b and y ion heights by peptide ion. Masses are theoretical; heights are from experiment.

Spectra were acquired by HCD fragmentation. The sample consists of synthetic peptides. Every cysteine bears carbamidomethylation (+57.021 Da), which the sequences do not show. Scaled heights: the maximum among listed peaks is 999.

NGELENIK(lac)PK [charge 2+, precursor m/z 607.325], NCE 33
(244.166, 999) y2
(800.451, 846) y6
(444.282, 755) y3
(913.535, 544) y7
(671.409, 530) y5
(147.113, 428) y1
(557.366, 156) y4
(1099.599, 83) y9
(1042.578, 74) y8
(970.484, 64) b8

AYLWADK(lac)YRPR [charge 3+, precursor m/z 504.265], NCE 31
(582.301, 999) y8^2+
(638.844, 671) y9^2+
(235.108, 449) b2
(396.230, 359) y5^2+
(175.119, 345) y1
(489.262, 306) y7^2+
(453.743, 152) y6^2+
(272.172, 148) y2
(348.192, 94) b3
(720.375, 64) y10^2+
(906.479, 37) y6
(460.729, 29) b7^2+
(791.452, 28) y5
(428.273, 19) y3
(534.271, 8) b4

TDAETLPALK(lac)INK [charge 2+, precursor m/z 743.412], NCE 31
(855.530, 999) y7
(288.119, 648) b3
(217.082, 566) b2
(417.162, 181) b4
(147.113, 177) y1
(1069.662, 172) y9
(968.614, 101) y8
(631.293, 85) b6
(261.156, 74) y2
(374.240, 65) y3
(574.356, 62) y4
(1198.704, 61) y10
(799.383, 22) b8
(687.440, 20) y5
(1269.741, 20) y11
(1112.583, 8) b10
(912.467, 5) b9

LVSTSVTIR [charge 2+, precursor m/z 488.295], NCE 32
(488.319, 999) y4
(763.431, 804) y7
(213.160, 203) b2
(175.119, 129) y1
(575.351, 94) y5
(676.399, 79) y6
(862.499, 62) y8
(389.251, 33) y3
(288.203, 19) y2
(401.239, 19) b4
(300.192, 18) b3

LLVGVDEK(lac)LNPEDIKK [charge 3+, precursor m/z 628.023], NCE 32
(227.175, 999) b2
(828.446, 703) y14^2+
(147.113, 675) y1
(729.414, 398) y6
(843.457, 367) y7
(956.541, 333) y8
(388.292, 205) y3
(778.912, 193) y13^2+
(503.319, 183) y4
(365.211, 158) y6^2+
(275.208, 153) y2
(578.832, 106) y9^2+
(1400.727, 90) y11
(422.232, 88) y7^2+
(700.867, 74) y11^2+
(1156.657, 72) y9
(577.327, 71) b10^2+
(750.401, 53) y12^2+
(326.244, 48) b3
(1285.700, 39) y10
(884.988, 25) y15^2+
(926.519, 23) b8
(463.763, 16) b8^2+
(1039.603, 10) b9
(868.477, 8) b15^2+
(632.361, 6) y5
(1556.817, 5) y13
(1499.795, 5) y12

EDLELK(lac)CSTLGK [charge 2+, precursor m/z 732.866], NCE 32
(147.113, 999) y1
(245.077, 582) b2
(358.161, 572) b3
(204.134, 510) y2
(480.721, 317) b7^2+
(505.298, 290) y5
(600.288, 282) b5
(487.203, 273) b4
(418.266, 205) y4
(317.218, 153) y3
(489.768, 38) y8^2+
(960.434, 32) b7
(978.529, 29) y8
(610.831, 25) y10^2+
(1261.598, 14) b10
(800.404, 11) b6

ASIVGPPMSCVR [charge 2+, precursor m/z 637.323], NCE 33
(903.418, 999) y8
(846.396, 635) y7
(423.702, 362) y7^2+
(175.119, 274) y1
(1002.486, 258) y9
(749.343, 250) y6
(272.160, 159) b3
(375.175, 67) y6^2+
(159.076, 44) b2
(652.291, 40) y5
(371.229, 28) b4
(521.250, 25) y4

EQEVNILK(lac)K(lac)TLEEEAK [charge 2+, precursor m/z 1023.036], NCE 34
(1332.726, 999) y10
(1019.526, 905) y8
(819.409, 864) y7
(1219.642, 853) y9
(258.108, 611) b2
(387.151, 572) b3
(605.278, 506) y5
(718.362, 450) y6
(218.150, 406) y2
(1559.853, 378) y12
(476.235, 360) y4
(1445.810, 292) y11
(347.193, 188) y3
(147.113, 186) y1
(713.346, 149) b6
(486.219, 108) b4
(1658.921, 101) y13
(600.262, 82) b5
(1787.964, 54) y14
(1026.547, 27) b8

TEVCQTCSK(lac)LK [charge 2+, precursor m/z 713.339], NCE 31
(231.098, 999) b2
(330.166, 187) b3
(147.113, 169) y1
(547.345, 90) y4
(260.197, 61) y2
(460.313, 54) y3
(1195.581, 5) y9
(640.286, 3) b10^2+

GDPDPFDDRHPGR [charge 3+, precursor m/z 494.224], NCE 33
(548.768, 999) y9^2+
(369.194, 204) y6^2+
(311.680, 104) y5^2+
(606.281, 99) y10^2+
(654.808, 88) y11^2+
(175.119, 70) y1
(500.241, 63) y8^2+
(329.193, 43) y3
(173.056, 42) b2
(466.252, 40) y4
(426.707, 29) y7^2+
(622.353, 17) y5
(232.140, 5) y2
(737.380, 5) y6
(165.100, 3) y3^2+
(233.630, 2) y4^2+

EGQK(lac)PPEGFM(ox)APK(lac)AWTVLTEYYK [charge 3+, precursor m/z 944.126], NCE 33
(1016.530, 999) y8
(816.414, 930) y6
(147.113, 819) y1
(1158.567, 787) y19^2+
(315.130, 784) b3
(1570.815, 681) y12
(1273.646, 660) y10
(1202.609, 636) y9
(703.330, 602) y5
(1260.557, 599) b11
(473.239, 538) y3
(310.176, 530) y2
(515.246, 518) b4
(785.911, 445) y12^2+
(895.416, 384) b8
(915.482, 302) y7
(187.071, 249) b2